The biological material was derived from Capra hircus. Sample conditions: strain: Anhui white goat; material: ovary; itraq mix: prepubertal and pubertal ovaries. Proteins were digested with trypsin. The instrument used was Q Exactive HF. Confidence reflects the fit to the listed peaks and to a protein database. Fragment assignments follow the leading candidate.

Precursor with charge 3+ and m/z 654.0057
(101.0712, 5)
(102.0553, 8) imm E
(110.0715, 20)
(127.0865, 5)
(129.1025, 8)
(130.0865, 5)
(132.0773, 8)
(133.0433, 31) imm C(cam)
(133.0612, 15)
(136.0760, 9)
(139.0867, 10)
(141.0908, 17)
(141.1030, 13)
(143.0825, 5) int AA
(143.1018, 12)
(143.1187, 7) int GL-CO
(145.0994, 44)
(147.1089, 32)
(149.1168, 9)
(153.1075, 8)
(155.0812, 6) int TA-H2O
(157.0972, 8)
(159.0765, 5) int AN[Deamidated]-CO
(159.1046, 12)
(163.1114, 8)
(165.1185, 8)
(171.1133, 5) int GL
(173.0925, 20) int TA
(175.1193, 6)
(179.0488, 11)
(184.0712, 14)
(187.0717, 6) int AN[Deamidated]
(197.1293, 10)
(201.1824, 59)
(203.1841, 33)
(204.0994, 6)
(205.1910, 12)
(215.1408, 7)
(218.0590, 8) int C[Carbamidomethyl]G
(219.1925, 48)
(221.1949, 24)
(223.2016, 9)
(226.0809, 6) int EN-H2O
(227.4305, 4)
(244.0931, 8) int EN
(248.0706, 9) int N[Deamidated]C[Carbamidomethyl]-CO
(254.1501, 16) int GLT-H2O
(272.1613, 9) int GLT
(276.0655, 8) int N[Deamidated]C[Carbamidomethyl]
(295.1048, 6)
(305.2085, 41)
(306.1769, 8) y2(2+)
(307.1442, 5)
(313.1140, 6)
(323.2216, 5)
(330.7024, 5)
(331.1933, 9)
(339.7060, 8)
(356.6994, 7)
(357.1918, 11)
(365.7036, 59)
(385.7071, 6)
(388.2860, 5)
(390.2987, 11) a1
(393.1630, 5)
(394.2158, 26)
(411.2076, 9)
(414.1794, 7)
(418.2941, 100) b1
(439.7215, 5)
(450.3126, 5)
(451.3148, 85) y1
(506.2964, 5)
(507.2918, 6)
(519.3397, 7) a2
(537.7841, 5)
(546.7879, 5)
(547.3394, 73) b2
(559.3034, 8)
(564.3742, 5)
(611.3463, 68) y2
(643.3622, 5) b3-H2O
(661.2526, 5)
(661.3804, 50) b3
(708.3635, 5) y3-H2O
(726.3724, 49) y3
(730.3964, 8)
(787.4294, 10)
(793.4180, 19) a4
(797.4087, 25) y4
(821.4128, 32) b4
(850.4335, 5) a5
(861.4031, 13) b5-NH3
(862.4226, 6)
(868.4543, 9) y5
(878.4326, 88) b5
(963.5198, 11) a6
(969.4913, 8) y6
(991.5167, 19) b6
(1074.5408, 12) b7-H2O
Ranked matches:
1) [iTRAQ8plex]-LENC[Carbamidomethyl]GLTAAN[Deamidated]C[Carbamidomethyl]K[iTRAQ8plex], probability 99%
Modified residues: an iTRAQ 8-plex tag on the N-terminus, carbamidomethylation on C4, deamidation on N10, carbamidomethylation on C11 and an iTRAQ 8-plex tag on K12; Elemental formula: C67[13C]14H138N22[15N]2O27S2; Mass error: -3.2 ppm